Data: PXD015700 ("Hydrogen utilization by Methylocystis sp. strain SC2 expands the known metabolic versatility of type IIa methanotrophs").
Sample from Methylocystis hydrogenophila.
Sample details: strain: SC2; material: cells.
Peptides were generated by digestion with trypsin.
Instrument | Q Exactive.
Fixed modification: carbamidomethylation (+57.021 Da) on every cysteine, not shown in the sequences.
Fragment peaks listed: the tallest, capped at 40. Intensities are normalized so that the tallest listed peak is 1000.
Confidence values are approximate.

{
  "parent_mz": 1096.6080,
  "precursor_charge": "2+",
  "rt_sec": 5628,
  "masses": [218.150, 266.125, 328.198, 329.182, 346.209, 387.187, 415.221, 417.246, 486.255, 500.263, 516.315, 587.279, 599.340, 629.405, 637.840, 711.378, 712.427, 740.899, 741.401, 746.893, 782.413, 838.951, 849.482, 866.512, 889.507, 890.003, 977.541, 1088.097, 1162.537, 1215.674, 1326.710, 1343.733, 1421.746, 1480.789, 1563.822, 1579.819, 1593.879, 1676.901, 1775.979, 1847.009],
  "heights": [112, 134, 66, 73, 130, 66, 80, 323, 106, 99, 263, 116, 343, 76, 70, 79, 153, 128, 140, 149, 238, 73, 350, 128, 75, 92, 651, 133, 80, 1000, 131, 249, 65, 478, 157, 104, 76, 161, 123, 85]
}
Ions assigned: 218.150: y2+ +AK | 346.209: y3+ +Q | 417.246: y4+ +A | 516.315: y5+ +V | 629.405: y6+ +I | 1215.674: y12+ | 1343.733: y13+ +Q | 1480.789: y14+ +H | 740.899: y14++ | 1593.879: y15+ +I | 889.507: y17++ +LA | 415.221: b4+ | 599.340: b6+ +LA | 712.427: b7+ +I | 849.482: b8+ +H | 977.541: b9+ +Q | 637.840: b12++ +PEA | 1421.746: b13+ +F | 711.378: b13++ | 746.893: b14++ +A | 1563.822: b15+ +A | 782.413: b15++ | 1676.901: b16+ +I | 838.951: b16++ | 1775.979: b17+ +V | 1847.009: b18+ +A | 328.198: y3-H2O+ | 329.182: y3-NH3+ | 1326.710: y13-NH3+ | 1088.097: precursor-NH3++ | 266.125: int HQ | 387.187: int SDLA | 587.279: int PEAFAA | 741.401: y14++ 13C | 890.003: y17++ 13C
Sequences that fit:
- VLSDLAIHQPEAFAAIVAQAK (98%)
Mods: none
Formula: C100H162N26O29
Mass error: +0.6 ppm
Protein: Large ribosomal subunit protein bL20 (rplT, A0A3G8M5S3)
Residues: 94-114
Measured neutral mass: 2191.201 Da
Residues whose order the peaks leave open: V1-D4, L5-A6, P10-A12, A20-K21